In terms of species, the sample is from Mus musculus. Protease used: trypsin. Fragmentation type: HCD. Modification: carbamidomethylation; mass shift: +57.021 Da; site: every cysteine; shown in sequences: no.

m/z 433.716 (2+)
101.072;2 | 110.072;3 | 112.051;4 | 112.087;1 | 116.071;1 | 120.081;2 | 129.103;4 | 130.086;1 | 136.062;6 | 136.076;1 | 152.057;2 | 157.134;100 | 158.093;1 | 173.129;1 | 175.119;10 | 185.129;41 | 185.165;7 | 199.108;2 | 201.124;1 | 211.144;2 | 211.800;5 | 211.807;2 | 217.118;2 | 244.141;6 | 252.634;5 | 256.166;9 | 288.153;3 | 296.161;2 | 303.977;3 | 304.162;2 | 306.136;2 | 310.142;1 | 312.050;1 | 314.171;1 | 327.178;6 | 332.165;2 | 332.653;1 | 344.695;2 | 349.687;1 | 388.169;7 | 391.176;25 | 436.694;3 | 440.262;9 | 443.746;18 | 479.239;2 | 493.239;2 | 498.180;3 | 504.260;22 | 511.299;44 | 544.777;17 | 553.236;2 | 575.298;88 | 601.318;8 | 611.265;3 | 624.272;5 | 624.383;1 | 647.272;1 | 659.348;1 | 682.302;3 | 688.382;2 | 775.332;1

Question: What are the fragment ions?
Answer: 175.119 [y1]; 498.180 [y3]; 611.265 [y4]; 306.136 [y4 2+]; 682.302 [y5]; 185.129 [b2]; 256.166 [b3]; 158.093 [y1-NH3]; 157.134 [a2]; 112.087 [imm. R-NH3]

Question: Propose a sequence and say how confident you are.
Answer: {"ALAIM(+31.99)CR": "90%"}